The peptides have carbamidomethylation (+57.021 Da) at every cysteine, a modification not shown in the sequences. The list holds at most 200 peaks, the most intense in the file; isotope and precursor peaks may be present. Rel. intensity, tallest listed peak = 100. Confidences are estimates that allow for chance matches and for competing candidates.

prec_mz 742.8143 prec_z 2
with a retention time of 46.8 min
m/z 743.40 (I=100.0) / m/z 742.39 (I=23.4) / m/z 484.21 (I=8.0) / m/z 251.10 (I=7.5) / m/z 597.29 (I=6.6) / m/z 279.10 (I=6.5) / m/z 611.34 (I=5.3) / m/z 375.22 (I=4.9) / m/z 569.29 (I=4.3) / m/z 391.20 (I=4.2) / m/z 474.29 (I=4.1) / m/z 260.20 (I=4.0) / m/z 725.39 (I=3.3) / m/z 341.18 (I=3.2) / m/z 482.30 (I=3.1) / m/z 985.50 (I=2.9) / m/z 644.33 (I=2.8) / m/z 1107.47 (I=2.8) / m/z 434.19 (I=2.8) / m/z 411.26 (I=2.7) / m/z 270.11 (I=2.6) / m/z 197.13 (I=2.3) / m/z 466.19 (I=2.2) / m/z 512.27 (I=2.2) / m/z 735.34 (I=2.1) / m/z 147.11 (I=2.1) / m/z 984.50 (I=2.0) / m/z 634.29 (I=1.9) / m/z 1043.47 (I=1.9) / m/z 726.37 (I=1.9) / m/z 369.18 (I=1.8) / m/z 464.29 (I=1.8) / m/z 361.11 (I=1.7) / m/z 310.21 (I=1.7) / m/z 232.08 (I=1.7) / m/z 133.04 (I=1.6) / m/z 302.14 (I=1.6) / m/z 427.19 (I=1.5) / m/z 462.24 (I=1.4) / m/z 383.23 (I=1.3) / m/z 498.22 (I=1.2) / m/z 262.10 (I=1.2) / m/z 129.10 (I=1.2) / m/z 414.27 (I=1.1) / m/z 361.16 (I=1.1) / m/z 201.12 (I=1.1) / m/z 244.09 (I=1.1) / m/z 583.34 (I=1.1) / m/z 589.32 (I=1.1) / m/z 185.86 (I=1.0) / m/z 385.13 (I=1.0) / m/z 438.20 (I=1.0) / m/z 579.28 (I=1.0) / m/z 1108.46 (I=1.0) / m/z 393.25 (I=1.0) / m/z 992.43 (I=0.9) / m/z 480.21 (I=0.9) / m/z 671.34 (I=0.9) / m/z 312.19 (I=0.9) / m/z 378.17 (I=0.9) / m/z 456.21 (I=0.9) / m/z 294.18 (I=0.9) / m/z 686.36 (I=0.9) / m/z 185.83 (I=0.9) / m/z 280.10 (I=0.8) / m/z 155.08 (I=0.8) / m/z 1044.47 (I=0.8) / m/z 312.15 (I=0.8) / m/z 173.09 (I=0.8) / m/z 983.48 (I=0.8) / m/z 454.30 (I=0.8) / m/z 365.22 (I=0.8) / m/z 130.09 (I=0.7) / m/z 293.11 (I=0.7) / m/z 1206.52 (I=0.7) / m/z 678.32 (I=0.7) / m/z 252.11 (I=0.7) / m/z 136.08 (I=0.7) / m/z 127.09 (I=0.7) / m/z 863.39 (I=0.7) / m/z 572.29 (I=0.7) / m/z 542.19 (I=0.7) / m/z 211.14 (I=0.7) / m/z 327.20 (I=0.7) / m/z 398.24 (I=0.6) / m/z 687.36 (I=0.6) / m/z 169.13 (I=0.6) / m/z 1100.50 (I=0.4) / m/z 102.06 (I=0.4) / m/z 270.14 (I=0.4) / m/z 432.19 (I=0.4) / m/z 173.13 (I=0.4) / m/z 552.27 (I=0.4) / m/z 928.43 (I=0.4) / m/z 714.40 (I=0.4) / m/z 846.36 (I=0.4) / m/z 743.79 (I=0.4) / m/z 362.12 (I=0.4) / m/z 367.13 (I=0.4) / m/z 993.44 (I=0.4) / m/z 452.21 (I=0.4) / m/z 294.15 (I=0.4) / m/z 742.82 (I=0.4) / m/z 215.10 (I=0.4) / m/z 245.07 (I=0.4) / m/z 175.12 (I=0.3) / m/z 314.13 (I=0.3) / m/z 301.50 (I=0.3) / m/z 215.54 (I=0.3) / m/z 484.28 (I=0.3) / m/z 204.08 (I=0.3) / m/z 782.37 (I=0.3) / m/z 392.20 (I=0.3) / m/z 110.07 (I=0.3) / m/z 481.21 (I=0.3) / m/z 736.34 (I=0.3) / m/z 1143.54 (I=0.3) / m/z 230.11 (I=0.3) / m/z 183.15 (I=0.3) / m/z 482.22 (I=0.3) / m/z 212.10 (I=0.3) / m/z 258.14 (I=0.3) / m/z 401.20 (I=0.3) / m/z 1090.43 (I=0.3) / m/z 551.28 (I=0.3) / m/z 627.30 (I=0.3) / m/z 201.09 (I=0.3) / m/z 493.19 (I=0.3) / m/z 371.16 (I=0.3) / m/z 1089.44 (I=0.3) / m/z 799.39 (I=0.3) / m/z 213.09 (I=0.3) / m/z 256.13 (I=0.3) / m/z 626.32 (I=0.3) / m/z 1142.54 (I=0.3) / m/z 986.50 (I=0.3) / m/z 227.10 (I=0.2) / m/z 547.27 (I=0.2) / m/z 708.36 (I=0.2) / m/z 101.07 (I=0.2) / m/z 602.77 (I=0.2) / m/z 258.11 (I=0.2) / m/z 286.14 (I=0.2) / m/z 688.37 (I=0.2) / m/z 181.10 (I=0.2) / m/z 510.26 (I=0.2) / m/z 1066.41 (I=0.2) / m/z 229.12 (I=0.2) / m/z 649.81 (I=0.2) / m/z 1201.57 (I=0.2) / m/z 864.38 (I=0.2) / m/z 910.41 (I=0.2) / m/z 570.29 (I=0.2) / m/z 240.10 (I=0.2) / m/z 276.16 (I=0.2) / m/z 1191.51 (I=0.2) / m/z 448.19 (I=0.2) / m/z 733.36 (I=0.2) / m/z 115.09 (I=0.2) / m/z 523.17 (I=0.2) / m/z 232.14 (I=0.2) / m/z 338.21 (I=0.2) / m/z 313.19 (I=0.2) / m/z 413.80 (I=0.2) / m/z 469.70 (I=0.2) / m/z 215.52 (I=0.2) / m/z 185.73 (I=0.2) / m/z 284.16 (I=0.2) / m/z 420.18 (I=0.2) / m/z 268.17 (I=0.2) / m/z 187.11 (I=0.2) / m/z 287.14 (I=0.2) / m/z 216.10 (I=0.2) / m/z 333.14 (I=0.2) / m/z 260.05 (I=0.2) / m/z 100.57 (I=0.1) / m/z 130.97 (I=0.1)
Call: DYVDEQTGDAPM[Oxidation]K, probability 99%
Mods: oxidation on M12
Elemental formula: C61H93N15O26S
Calculated monoisotopic mass: 1483.6137 Da
Mass error: +0.2 ppm
Backbone bonds with an ion: 10 of 12
Protein match: Syndetin (VPS50, Q5ZKV9)
Location: 555-567
Precursor neutral mass: 1483.614 Da
Residues the ladder does not order: D1-Y2, G8-D9
Annotation:
147.11  y1
294.15  y2
391.20  y3
462.24  y4
634.29  y6
735.34  y7
863.39  y8
992.43  y9
1107.47  y10
1206.52  y11
279.10  b2
378.17  b3
493.19  b4
129.10  y1-18
130.09  y1-17
327.20  y3-64
398.24  y4-64
570.29  y6-64
671.34  y7-64
846.36  y8-17
928.43  y9-64
1043.47  y10-64
1089.44  y10-18
1090.43  y10-17
1142.54  y11-64
251.10  a2
742.82  precursor^2+
244.09  GDA internal
101.07  Imm-Q
102.06  Imm-E
136.08  Imm-Y
252.11  a2 13C
280.10  b2 13C
392.20  y3 13C
736.34  y7 13C
993.44  y9 13C
1044.47  y10-64 13C
1143.54  y11-64 13C

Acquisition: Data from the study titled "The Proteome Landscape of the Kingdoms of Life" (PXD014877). Sample conditions: organism: Gallus gallus; fraction: high-pH fraction 7. The protease here was trypsin. Fragmentation was carried out by HCD, with Q Exactive as the instrument.